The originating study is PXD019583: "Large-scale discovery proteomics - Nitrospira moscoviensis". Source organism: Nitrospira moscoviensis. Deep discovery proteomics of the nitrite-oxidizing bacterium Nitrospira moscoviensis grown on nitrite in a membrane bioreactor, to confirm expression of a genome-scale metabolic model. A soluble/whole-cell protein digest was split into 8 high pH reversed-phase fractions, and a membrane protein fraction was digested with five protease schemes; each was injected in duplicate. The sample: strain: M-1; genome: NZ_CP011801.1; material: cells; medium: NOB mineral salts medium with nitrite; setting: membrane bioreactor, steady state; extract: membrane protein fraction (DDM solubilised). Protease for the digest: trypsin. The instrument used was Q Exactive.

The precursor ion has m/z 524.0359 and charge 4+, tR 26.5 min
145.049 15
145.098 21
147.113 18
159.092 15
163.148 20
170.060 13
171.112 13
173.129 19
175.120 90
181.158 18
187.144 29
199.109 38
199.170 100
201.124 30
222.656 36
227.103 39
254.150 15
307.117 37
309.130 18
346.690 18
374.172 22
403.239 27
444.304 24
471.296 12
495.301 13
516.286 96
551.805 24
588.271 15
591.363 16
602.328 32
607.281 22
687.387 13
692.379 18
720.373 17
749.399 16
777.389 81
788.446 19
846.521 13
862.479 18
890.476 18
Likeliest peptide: AYRESLGLTAPEFVDLRR (prob. 99%)
Elemental formula: C93H149N27O28; Precursor mass error: +3.8 ppm; Bonds covered: 9 of 17; Protein: Band 7 domain-containing protein (NITMOv2_1147, A0A0K2G9F0); Location: 226-243; Organism: Nitrospira moscoviensis; Observed mass: 2092.114 Da
Fragment ions: 175.120 is y1, 444.304 is y3, 222.656 is y3^2, 403.239 is y6^2, 516.286 is y8^2, 551.805 is y9^2, 602.328 is y10^2, 687.387 is y12^2, 607.281 is b5, 720.373 is b6, 777.389 is b7, 890.476 is b8, 788.446 is y6-NH3, 749.399 is a7, 862.479 is a8, 171.112 is int(LG), 173.129 is int(SL-CO), 199.109 is int(PE-CO), 201.124 is int(SL), 227.103 is int(PE), 374.172 is int(PEF), 588.271 is int(PEFVD)